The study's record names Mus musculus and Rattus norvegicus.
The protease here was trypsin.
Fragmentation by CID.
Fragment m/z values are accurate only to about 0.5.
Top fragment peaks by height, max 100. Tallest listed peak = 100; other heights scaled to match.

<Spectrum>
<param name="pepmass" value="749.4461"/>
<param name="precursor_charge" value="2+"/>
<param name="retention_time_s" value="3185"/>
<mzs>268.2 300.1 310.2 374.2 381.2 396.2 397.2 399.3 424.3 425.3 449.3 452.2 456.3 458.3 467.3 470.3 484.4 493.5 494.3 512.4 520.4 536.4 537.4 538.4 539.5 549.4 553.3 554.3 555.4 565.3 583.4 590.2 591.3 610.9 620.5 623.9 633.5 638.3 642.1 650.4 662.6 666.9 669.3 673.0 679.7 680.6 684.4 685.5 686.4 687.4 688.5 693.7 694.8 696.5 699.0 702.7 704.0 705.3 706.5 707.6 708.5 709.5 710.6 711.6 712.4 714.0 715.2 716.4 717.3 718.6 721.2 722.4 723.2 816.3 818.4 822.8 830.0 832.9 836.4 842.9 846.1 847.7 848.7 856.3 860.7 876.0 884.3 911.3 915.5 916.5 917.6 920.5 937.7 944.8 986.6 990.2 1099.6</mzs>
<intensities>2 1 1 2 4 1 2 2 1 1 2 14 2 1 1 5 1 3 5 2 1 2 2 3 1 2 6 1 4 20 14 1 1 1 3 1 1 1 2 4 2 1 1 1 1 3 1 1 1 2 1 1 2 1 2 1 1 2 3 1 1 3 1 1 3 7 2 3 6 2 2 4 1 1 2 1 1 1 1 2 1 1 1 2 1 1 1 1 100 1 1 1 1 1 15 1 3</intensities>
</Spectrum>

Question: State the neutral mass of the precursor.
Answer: Using (m/z − 1.00728) × 2, the mass is 1496.878 Da.

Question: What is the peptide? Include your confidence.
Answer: LTLALAPAPPPPPSR
How sure: 99%
Also possible: nothing close

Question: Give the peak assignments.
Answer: 553.3 -> y5; 650.4 -> y6 +P; 374.2 -> y7^2+ +P; 818.4 -> y8 +A; 915.5 -> y9 +P; 986.6 -> y10 +A; 1099.6 -> y11 +L; 583.4 -> b6; 680.6 -> b7 +P; 381.2 -> b4-H2O; 494.3 -> b5-H2O; 565.3 -> b6-H2O; 555.4 -> a6; 554.3 -> y5 M+1; 916.5 -> y9 M+1

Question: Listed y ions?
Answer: y5, y6, y7, y8, y9, y10 and y11.